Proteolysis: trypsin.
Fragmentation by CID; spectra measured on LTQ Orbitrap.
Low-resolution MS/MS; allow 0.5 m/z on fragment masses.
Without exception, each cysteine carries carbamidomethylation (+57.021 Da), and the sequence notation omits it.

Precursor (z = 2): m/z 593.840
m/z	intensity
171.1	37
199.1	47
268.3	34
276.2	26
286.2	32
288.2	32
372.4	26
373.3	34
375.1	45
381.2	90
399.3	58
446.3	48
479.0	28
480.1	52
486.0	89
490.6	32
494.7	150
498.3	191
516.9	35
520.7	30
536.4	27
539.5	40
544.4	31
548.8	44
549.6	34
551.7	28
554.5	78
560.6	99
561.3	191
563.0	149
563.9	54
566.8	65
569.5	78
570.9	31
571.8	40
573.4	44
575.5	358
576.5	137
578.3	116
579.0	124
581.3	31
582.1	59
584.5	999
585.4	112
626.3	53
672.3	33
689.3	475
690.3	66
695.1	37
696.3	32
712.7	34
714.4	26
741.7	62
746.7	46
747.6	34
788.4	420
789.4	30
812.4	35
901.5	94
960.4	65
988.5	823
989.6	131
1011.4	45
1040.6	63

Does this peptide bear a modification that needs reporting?
No, none.

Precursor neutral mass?
1185.665 Da, which is the difference m/z − 1.00728 multiplied by 2.

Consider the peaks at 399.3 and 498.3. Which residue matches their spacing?
The distance between the peaks is 99.0, which fits the residue mass of valine (V), 99.1.

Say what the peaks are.
mz,ion
276.2,y2
375.1,y3
446.3,y4
561.3,y5
689.3,y6
788.4,y7
901.5,y8
988.5,y9
494.7,y9(2+)
199.1,b2
286.2,b3
399.3,b4
498.3,b5
812.4,b8
1040.6,b10
672.3,y6-17
486.0,y9-18(2+)
268.3,b3-18
381.2,b4-18
171.1,a2
584.5,precursor-18(2+)
690.3,y6 iso1
789.4,y7 iso1
989.6,y9 iso1

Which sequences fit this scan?
VVSLVQDAVEK
Estimated confidence: 0.99
Lower-ranked matches: n/a

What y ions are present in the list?
y2, y3, y4, y5, y6, y7, y8 and y9.

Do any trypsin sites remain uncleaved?
None were missed.

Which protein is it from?
Aldehyde dehydrogenase, putative (Tb10.70.0630, Q38AY7), residues 419 to 429.

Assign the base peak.
At m/z 584.5: precursor-18(2+), corresponding to the whole peptide after loss of water.